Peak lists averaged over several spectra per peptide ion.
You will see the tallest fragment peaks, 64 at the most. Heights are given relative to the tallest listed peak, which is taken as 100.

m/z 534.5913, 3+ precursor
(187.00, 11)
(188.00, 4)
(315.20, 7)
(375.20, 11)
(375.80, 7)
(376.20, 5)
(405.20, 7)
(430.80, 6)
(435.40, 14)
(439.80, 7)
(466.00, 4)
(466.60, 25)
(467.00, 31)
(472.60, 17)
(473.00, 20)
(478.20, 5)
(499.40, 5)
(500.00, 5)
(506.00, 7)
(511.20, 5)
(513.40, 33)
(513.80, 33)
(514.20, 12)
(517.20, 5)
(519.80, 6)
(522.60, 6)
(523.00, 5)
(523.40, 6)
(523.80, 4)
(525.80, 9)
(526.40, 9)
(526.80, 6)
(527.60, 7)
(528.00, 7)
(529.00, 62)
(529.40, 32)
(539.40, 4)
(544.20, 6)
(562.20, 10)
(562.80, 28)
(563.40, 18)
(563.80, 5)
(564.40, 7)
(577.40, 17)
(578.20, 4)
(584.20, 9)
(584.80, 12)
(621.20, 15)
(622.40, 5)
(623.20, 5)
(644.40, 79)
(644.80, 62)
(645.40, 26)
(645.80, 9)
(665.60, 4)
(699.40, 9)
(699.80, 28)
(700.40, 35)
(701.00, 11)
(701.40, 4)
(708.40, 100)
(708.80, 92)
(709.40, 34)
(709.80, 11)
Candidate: GEQYVFEKGEYPR (0.99)
Modifications: none
Molecular formula: C73H104N18O23
Calculated mass: 1600.7522 Da
Fragment assignments: {"708.40": "y11²⁺", "644.40": "y10²⁺", "529.00": "precursor-H2O³⁺", "513.40": "y8²⁺", "562.80": "y9²⁺", "577.40": "b5", "621.20": "y5", "435.40": "y3", "375.20": "y6²⁺", "187.00": "b2", "584.20": "b10²⁺", "315.20": "b3", "439.80": "y7²⁺", "519.80": "b9²⁺", "478.20": "b4"}

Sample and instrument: The analysed material came from Danio rerio. Dissociation method: CID. Fragment m/z values are accurate only to about 0.5.